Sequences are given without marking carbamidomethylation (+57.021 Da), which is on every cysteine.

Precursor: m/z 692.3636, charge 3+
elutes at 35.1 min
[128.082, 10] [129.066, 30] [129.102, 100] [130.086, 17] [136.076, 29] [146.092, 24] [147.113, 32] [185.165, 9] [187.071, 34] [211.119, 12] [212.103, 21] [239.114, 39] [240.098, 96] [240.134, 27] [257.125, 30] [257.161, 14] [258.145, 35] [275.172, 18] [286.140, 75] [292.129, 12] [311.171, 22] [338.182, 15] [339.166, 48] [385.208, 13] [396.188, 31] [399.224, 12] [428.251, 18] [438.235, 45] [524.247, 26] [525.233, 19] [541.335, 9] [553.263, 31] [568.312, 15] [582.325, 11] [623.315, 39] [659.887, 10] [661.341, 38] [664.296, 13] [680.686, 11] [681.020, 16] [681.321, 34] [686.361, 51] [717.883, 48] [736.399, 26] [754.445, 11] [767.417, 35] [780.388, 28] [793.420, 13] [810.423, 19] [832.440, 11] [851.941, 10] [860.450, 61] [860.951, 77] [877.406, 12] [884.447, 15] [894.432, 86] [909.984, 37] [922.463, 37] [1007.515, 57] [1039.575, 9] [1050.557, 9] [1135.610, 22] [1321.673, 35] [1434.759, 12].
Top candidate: QQVGEVLGEKINVQDYQK (99%)
Modified residues: none; Monoisotopic mass: 2074.0695 Da; Matched intensity: 87%; Cleavages seen: 14 of 17; Observed mass: 2074.069 Da; Residues the ladder does not order: G4-E5, G8-E9
Assignments:
y1-H2O: 129.102
y1-NH3: 130.086
immonium Y: 136.076
y1: 147.113
internal GE: 187.071
b2-H2O: 239.114
b2-NH3: 240.098
b2: 257.125
y2-H2O: 257.161
y2-NH3: 258.145
y2: 275.172
internal VGE: 286.140
internal YQ: 292.129
b3-H2O: 338.182
b3-NH3: 339.166
internal VGEV: 385.208
b4-NH3: 396.188
internal GEVL: 399.224
internal LGEK: 428.251
y3: 438.235
b5-H2O: 524.247
b5-NH3: 525.233
y4: 553.263
y9++: 568.312
b11-H2O++: 582.325
b6-H2O: 623.315
y11++: 661.341
y5-NH3: 664.296
y5: 681.321
precursor-H2O+++: 686.361
y12++: 717.883
b7-H2O: 736.399
y13++: 767.417
y6: 780.388
b8-H2O: 793.420
b15-H2O++: 810.423
y15-NH3++: 851.941
y15++: 860.450
y15++ 13C: 860.951
y7-NH3: 877.406
y7: 894.432
y16++: 909.984
b9-H2O: 922.463
y8: 1007.515
b10-H2O: 1050.557
y9: 1135.610
y11: 1321.673
y12: 1434.759

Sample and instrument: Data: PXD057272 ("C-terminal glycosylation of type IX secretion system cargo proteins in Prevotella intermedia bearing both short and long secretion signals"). Sampled organism(s): Prevotella intermedia ATCC 25611 = DSM 20706. Sample conditions: strain: ATCC 25611; medium: brain-heart infusion and tryptic soy broth with hemin, vitamin K and cysteine; time: 24 h growth. Digested with trypsin. The instrument in this experiment was Orbitrap Fusion Lumos.